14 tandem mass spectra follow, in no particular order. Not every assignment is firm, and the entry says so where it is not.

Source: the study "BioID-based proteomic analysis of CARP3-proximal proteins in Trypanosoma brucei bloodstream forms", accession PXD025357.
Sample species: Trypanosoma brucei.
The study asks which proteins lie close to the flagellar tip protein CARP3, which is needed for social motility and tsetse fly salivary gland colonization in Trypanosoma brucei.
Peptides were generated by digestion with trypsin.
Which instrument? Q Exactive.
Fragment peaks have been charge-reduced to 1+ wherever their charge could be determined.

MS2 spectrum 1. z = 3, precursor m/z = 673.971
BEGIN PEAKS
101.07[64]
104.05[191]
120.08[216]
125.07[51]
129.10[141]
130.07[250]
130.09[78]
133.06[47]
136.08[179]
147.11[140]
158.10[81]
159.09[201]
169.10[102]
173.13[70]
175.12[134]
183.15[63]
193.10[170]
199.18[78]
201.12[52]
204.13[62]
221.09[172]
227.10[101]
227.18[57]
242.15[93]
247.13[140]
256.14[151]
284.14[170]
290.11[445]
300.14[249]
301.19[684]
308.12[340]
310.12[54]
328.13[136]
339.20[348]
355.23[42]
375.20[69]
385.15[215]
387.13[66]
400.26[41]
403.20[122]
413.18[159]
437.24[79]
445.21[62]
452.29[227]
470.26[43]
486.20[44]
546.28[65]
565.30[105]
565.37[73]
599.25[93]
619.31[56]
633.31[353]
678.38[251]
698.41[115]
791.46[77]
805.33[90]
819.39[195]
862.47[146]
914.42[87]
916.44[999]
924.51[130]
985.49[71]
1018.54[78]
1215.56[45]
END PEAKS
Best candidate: MFNPWEPAMPWSGQWR (90%)
Monoisotopic mass: 2018.8920 Da
Precursor neutral mass: 2018.891 Da
Order not fixed by the main ion series: M1-E6, P7-M9, G13-W15
Marked peaks: 916.44 (y7+) | 633.31 (y5+) | 300.14 (int(PAM)) | 120.08 (immonium F) | 159.09 (immonium W) | 819.39 (y6+) | 104.05 (immonium M) | 413.18 (int(PWE)) | 175.12 (y1+) | 805.33 (b6+) | 546.28 (y4+) | 101.07 (immonium Q) | 1215.56 (y10+)

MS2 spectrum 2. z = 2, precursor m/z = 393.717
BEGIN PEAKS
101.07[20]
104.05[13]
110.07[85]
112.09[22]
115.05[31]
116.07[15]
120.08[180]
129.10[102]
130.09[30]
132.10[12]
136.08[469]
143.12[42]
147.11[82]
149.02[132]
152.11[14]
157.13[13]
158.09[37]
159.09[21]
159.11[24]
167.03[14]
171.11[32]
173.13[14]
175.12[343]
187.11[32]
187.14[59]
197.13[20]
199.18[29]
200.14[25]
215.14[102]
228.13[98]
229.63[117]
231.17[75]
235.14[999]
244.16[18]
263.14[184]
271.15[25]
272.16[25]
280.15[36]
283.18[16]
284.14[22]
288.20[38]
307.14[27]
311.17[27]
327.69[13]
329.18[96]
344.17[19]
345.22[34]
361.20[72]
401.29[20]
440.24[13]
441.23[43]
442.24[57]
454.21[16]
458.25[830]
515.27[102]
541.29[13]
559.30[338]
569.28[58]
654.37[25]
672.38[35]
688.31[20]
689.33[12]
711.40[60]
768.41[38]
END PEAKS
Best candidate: GGLTPWR (99%)
Monoisotopic mass: 785.4184 Da
Precursor neutral mass: 785.419 Da
Order not fixed by the main ion series: none
Marked peaks: 458.25 (y3+) | 175.12 (y1+) | 559.30 (y4+) | 228.13 (b3+) | 329.18 (b4+) | 361.20 (y2+) | 711.40 (y6-H2O+) | 441.23 (y3-NH3+) | 158.09 (y1-NH3+) | 280.15 (y4++) | 672.38 (y5+) | 115.05 (b2+) | 311.17 (b4-H2O+) | 200.14 (a3+) | 271.15 (y4-H2O++) | 654.37 (y5-H2O+) | 272.16 (int(GLT)) | 112.09 (immonium R-NH3) | 159.09 (immonium W) | 344.17 (y2-NH3+) | 440.24 (y3-H2O+) | 327.69 (y5-H2O++) | 541.29 (y4-H2O+)

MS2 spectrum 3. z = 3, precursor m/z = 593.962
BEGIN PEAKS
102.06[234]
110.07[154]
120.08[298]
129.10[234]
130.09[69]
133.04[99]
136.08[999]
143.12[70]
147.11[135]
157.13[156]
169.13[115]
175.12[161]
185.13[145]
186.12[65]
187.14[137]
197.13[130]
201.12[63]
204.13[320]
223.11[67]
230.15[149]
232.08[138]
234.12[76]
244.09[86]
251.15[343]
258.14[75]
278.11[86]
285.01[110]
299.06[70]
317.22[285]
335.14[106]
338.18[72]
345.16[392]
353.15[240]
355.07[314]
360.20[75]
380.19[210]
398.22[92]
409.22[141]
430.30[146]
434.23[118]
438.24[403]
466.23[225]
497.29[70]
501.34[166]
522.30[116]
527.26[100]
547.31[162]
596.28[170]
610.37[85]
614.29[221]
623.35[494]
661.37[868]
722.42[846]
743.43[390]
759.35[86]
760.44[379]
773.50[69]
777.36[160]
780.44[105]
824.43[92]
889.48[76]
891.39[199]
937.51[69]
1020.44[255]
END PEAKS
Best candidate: LHEFSYNEVC[Carbamidomethyl]ALLGK (99%)
Monoisotopic mass: 1778.8662 Da
Precursor neutral mass: 1778.864 Da
Order not fixed by the main ion series: L1-H2
Marked peaks: 136.08 (immonium Y) | 661.37 (y6+) | 345.16 (int(C[Carbamidomethyl]AL)) | 760.44 (y7+) | 251.15 (b2+) | 204.13 (y2+) | 120.08 (immonium F) | 317.22 (y3+) | 1020.44 (b8+) | 102.06 (immonium E) | 129.10 (y1-H2O+) | 614.29 (b5+) | 380.19 (b3+) | 891.39 (b7+) | 596.28 (b5-H2O+) | 501.34 (y5+) | 777.36 (b6+) | 157.13 (int(AL-CO)) | 110.07 (immonium H) | 430.30 (y4+) | 185.13 (int(AL)) | 232.08 (int(C[Carbamidomethyl]A)) | 147.11 (y1+) | 527.26 (b4+) | 133.04 (immonium C(cam)) | 244.09 (int(NE)) | 278.11 (int(YN)) | 759.35 (b6-H2O+) | 889.48 (y8+) | 130.09 (y1-NH3+) | 186.12 (y2-H2O+)

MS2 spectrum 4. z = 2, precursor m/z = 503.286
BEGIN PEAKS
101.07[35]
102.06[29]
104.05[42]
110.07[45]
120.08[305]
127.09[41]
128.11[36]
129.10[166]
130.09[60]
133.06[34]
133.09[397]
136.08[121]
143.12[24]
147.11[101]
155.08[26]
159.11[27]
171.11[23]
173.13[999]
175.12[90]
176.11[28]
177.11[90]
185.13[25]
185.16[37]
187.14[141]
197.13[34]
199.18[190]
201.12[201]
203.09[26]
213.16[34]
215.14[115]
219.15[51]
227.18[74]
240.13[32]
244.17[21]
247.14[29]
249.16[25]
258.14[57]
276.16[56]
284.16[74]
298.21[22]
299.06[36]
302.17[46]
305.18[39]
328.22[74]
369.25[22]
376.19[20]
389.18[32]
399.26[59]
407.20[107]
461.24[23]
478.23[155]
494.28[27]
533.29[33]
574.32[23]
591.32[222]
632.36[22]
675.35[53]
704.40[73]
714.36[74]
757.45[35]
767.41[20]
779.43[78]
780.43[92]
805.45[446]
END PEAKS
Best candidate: SITLLAMEK (99%)
Monoisotopic mass: 1004.5576 Da
Precursor neutral mass: 1004.557 Da
Order not fixed by the main ion series: S1-I2
Marked peaks: 173.13 (a2+) | 805.45 (y7+) | 591.32 (y5+) | 201.12 (b2+) | 199.18 (int(LL-CO)) | 129.10 (y1-H2O+) | 478.23 (y4+) | 187.14 (int(IT-CO)) | 215.14 (int(IT)) | 407.20 (y3+) | 147.11 (y1+) | 284.16 (b3-H2O+) | 227.18 (int(LL)) | 328.22 (int(ITL)) | 704.40 (y6+) | 130.09 (y1-NH3+) | 399.26 (int(TLLA)) | 258.14 (y2-H2O+) | 276.16 (y2+) | 302.17 (b3+) | 104.05 (immonium M) | 197.13 (int(IT-H2O)) | 389.18 (y3-H2O+) | 102.06 (immonium E) | 494.28 (p-H2O++) | 203.09 (int(AM)) | 185.13 (int(LA)) | 298.21 (int(LLA))

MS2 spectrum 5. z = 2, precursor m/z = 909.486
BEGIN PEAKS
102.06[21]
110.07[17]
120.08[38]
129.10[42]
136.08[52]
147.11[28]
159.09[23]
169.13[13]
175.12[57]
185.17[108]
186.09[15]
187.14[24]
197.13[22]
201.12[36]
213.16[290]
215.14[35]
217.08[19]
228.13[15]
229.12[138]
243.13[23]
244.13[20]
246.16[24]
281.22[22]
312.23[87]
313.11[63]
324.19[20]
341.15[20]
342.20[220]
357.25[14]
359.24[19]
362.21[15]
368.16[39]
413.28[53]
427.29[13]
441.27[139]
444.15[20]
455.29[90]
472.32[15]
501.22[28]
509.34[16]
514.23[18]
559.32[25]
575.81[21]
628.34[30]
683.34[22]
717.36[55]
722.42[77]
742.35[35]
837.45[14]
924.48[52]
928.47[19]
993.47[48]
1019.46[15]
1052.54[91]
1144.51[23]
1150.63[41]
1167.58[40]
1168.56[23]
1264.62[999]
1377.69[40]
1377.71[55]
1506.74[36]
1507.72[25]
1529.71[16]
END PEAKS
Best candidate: VLVELPDQSDSYIIAR (99%)
Monoisotopic mass: 1816.9571 Da
Precursor neutral mass: 1816.957 Da
Order not fixed by the main ion series: V1-L2, P6-D7, S11-Y12
Marked peaks: 1264.62 (y11+) | 213.16 (b2+) | 342.20 (int(LVE)) | 441.27 (b4+) | 229.12 (int(VE)) | 185.17 (a2+) | 1052.54 (y9+) | 455.29 (int(LVEL)) | 312.23 (b3+) | 722.42 (y6+) | 175.12 (y1+) | 1377.71 (y12+) | 413.28 (a4+) | 924.48 (y8+) | 136.08 (immonium Y) | 1506.74 (y13+) | 201.12 (int(VE-CO)) | 215.14 (int(EL-CO)) | 246.16 (y2+) | 243.13 (int(EL)) | 102.06 (immonium E) | 324.19 (int(LVE-H2O)) | 341.15 (int(PDQ)) | 359.24 (y3+) | 472.32 (y4+) | 837.45 (y7+)

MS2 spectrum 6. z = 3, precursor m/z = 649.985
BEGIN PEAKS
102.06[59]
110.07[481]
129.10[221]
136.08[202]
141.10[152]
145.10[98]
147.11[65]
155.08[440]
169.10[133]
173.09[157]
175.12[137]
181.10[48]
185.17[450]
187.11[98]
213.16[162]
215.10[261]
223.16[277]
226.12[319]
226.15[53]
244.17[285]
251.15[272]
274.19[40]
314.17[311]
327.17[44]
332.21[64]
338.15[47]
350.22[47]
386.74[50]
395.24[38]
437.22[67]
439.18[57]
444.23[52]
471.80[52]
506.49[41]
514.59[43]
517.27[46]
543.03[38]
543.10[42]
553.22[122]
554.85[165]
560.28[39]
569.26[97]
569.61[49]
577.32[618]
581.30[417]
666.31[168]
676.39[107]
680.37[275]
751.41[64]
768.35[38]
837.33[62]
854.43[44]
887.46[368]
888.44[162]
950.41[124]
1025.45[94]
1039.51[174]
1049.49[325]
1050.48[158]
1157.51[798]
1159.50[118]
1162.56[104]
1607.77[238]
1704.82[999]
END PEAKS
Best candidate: ATAPPEDNISSNAVEAHPK (99%)
Monoisotopic mass: 1946.9334 Da
Precursor neutral mass: 1946.933 Da
Order not fixed by the main ion series: A1-T2, P5-I9, S10-N12, E15-H17
Marked peaks: 1704.82 (y16+) | 110.07 (immonium H) | 155.08 (b2-H2O+) | 581.30 (y5+) | 226.12 (b3-H2O+) | 244.17 (y2+) | 680.37 (y6+) | 1607.77 (y15+) | 129.10 (y1-H2O+) | 1039.51 (y10+) | 666.31 (int(PPEDNI)) | 173.09 (b2+) | 553.22 (int(PPEDN)) | 145.10 (a2+) | 437.22 (int(VEAH)) | 147.11 (y1+) | 751.41 (y7+) | 102.06 (immonium E) | 439.18 (int(PPED)) | 226.15 (y2-H2O+) | 338.15 (int(EAH))

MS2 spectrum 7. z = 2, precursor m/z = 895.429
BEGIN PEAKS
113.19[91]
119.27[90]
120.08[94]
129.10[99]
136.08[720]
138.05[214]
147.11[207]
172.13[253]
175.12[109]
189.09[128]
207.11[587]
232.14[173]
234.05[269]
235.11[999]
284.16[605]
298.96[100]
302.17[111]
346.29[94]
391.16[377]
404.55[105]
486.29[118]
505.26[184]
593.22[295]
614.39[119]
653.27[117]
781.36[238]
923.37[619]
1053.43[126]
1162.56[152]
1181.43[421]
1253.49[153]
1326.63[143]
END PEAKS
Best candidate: STLYYC[Carbamidomethyl]C[Carbamidomethyl]LDKPELK (90%)
Monoisotopic mass: 1788.8426 Da
Precursor neutral mass: 1788.843 Da
Order not fixed by the main ion series: S1-T2, C6-D9, P11-L13
Marked peaks: 136.08 (immonium Y) | 284.16 (b3-H2O+) | 147.11 (y1+) | 1162.56 (y9+) | 189.09 (b2+) | 614.39 (y5+) | 486.29 (y4+) | 302.17 (b3+) | 129.10 (y1-H2O+)

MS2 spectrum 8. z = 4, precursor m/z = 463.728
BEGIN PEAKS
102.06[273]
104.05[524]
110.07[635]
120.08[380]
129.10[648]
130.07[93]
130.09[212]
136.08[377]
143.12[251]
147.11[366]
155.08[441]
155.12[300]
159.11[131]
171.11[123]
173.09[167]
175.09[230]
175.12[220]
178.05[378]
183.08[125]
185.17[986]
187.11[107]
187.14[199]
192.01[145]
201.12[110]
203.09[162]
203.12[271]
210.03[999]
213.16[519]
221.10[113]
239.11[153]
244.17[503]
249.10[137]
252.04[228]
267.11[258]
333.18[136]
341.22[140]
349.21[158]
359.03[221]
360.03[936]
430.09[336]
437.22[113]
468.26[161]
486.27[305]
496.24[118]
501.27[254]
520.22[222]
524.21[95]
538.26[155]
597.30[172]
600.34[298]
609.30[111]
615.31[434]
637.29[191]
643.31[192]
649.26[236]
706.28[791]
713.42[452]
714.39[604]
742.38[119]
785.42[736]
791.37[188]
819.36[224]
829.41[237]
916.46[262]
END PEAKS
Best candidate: EAAEHEGIVMAVEHTTK (90%)
Monoisotopic mass: 1850.8833 Da
Precursor neutral mass: 1850.883 Da
Order not fixed by the main ion series: E1-V9, A11-V12
Marked peaks: 706.28 (b7-H2O+) | 785.42 (y7+) | 129.10 (y1-H2O+) | 110.07 (immonium H) | 104.05 (immonium M) | 615.31 (y5+) | 147.11 (y1+) | 486.27 (y4+) | 102.06 (a1+) | 916.46 (y8+) | 649.26 (b6-H2O+) | 819.36 (b8-H2O+) | 520.22 (b5-H2O+) | 130.09 (y1-NH3+) | 597.30 (y5-H2O+) | 173.09 (a2+) | 468.26 (y4-H2O+) | 349.21 (y3+) | 183.08 (b2-H2O+) | 437.22 (int(HEGI))

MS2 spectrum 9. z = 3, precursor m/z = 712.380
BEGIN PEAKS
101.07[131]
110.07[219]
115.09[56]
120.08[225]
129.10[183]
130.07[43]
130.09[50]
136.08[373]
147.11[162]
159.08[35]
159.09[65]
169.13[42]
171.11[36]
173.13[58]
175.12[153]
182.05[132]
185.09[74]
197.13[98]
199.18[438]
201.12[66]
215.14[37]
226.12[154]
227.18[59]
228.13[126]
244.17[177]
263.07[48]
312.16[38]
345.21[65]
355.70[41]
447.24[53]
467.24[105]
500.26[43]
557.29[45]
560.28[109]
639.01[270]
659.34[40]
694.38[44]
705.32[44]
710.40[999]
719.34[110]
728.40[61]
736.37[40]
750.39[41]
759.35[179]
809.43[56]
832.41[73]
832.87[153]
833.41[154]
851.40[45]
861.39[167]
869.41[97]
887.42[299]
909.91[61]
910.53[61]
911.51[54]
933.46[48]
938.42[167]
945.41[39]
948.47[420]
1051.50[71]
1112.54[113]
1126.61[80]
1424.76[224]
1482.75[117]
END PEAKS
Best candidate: VYLHTEGSPQISIPLSTHR (90%)
Monoisotopic mass: 2134.1171 Da
Precursor neutral mass: 2134.118 Da
Order not fixed by the main ion series: V1-S8, P9-Q10, S12-I13, P14-L15, S16-H18
Marked peaks: 710.40 (y6+) | 136.08 (immonium Y) | 887.42 (b8+) | 110.07 (immonium H) | 175.12 (y1+) | 101.07 (immonium Q) | 1112.54 (b10+) | 869.41 (b8-H2O+) | 910.53 (y8+) | 809.43 (b15-H2O++) | 447.24 (y8-NH3++) | 500.26 (y4+) | 355.70 (y6++)

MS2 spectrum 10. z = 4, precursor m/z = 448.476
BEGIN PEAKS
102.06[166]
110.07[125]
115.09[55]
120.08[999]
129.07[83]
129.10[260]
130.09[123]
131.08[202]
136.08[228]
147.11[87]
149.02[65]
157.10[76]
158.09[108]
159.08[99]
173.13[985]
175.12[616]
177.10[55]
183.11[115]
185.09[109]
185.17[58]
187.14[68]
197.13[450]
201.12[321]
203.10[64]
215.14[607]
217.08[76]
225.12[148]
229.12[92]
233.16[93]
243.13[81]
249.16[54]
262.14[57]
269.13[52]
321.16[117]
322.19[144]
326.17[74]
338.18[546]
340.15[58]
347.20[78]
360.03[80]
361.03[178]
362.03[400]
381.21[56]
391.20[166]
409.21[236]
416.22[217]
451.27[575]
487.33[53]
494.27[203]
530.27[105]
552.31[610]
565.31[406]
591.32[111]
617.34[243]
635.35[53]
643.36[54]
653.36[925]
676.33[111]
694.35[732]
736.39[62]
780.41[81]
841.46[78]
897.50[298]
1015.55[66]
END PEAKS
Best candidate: FLDENTKYHLNPSGR (90%)
Monoisotopic mass: 1789.8747 Da
Precursor neutral mass: 1789.875 Da
Order not fixed by the main ion series: F1-Y8, P12-G14
Marked peaks: 120.08 (immonium F) | 175.12 (y1+) | 136.08 (immonium Y) | 416.22 (y4+) | 102.06 (immonium E) | 110.07 (immonium H) | 158.09 (y1-NH3+) | 530.27 (y5+) | 233.16 (a2+) | 780.41 (y7+) | 643.36 (y6+)

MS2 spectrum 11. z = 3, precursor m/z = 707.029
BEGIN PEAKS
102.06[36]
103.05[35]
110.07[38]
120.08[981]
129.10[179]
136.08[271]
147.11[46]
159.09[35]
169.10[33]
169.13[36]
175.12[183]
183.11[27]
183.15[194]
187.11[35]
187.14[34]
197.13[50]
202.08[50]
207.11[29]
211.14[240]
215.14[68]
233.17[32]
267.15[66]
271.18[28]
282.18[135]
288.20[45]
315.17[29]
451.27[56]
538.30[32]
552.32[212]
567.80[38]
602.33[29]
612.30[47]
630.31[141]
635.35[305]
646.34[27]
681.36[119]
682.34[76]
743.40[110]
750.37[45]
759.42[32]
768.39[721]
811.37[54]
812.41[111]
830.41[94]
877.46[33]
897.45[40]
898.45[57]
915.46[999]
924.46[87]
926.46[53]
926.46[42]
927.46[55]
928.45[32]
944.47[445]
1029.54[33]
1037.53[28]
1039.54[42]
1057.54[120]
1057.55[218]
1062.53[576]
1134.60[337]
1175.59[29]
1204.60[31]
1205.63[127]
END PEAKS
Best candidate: KVDADTLSNLFFSETYLR (99%)
Monoisotopic mass: 2118.0633 Da
Precursor neutral mass: 2118.065 Da
Order not fixed by the main ion series: K1-T6, S8-N9
Marked peaks: 915.46 (y7+) | 120.08 (immonium F) | 768.39 (y6+) | 1062.53 (y8+) | 944.47 (b9+) | 136.08 (immonium Y) | 211.14 (b2-NH3+) | 1057.55 (b10+) | 552.32 (y4+) | 175.12 (y1+) | 630.31 (b6+) | 681.36 (y5+) | 812.41 (b8-H2O+) | 743.40 (b7+) | 215.14 (int(TL)) | 451.27 (y3+) | 927.46 (b9-H2O+ isotope) | 926.46 (b9-H2O+) | 202.08 (int(SN)) | 197.13 (int(TL-H2O)) | 612.30 (b6-H2O+) | 288.20 (y2+) | 750.37 (y6-H2O+) | 1039.54 (b10-H2O+) | 897.45 (y7-H2O+) | 102.06 (immonium E) | 187.14 (int(TL-CO)) | 315.17 (int(LSN)) | 271.18 (y2-NH3+)

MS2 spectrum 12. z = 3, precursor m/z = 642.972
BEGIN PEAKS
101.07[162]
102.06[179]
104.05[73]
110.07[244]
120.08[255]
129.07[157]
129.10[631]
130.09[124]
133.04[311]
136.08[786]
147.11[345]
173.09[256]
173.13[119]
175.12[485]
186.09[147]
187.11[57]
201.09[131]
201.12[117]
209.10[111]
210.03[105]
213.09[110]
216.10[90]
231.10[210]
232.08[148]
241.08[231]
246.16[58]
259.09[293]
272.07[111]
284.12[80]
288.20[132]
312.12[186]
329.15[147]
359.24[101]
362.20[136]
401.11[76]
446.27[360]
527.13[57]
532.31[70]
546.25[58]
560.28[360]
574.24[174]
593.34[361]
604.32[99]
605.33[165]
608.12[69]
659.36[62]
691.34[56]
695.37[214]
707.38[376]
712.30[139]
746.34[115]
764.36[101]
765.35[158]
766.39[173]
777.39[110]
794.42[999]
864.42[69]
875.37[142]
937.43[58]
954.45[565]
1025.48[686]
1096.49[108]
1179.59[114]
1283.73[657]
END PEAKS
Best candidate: AHDAM[Oxidation]LGYANTAYAVNTK (90%)
Monoisotopic mass: 1925.8942 Da
Precursor neutral mass: 1925.894 Da
Order not fixed by the main ion series: A1-H2, D3-G7, A9-A12, A14-V15, N16-T17
Marked peaks: 136.08 (immonium Y) | 129.10 (y1-H2O+) | 147.11 (y1+) | 173.09 (y3-NH3++) | 110.07 (immonium H) | 695.37 (y6+) | 875.37 (b8+) | 712.30 (b7+) | 362.20 (y3+) | 130.09 (y1-NH3+) | 209.10 (b2+) | 104.05 (immonium M) | 532.31 (y5+)

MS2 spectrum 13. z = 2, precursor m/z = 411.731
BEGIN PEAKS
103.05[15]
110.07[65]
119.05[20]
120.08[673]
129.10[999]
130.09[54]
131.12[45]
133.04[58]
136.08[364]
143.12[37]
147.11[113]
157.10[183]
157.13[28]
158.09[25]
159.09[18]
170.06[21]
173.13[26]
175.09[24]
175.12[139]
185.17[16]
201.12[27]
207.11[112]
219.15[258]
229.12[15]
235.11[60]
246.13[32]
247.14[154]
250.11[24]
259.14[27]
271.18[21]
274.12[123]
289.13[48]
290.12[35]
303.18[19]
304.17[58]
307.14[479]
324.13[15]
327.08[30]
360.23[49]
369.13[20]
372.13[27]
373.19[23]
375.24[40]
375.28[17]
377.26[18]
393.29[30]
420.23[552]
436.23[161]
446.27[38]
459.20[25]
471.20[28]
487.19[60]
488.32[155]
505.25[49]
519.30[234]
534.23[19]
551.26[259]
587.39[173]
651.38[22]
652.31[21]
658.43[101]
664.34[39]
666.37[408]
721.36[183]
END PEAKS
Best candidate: GVFVLC[Carbamidomethyl]K (99%)
Monoisotopic mass: 821.4469 Da
Precursor neutral mass: 821.447 Da
Order not fixed by the main ion series: G1-V2
Marked peaks: 129.10 (a2+) | 120.08 (immonium F) | 420.23 (y3+) | 307.14 (y2+) | 666.37 (y5+) | 219.15 (int(VF-CO)) | 519.30 (y4+) | 157.10 (b2+) | 247.14 (int(VF)) | 274.12 (int(LC[Carbamidomethyl])) | 147.11 (y1+) | 133.04 (immonium C(cam)) | 304.17 (b3+) | 130.09 (y1-NH3+) | 360.23 (int(FVL)) | 289.13 (y2-H2O+) | 290.12 (y2-NH3+) | 246.13 (int(LC[Carbamidomethyl]-CO)) | 373.19 (int(VLC[Carbamidomethyl]))

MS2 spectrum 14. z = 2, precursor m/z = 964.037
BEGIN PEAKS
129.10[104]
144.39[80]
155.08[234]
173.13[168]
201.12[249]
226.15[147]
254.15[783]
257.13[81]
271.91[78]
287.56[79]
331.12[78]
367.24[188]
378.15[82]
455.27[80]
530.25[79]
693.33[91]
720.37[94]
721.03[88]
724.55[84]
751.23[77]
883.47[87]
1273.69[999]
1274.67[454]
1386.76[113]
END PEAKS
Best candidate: TVSPGVLPTELLTTLEEK (60%); or something else (40%)
Precursor neutral mass: 1926.059 Da
Marked peaks: 1273.69 (y11+) | 254.15 (int(PGV)) | 201.12 (b2+) | 367.24 (int(PGVL)) | 173.13 (a2+) | 1386.76 (y12+) | 129.10 (y1-H2O+) | 720.37 (y6+)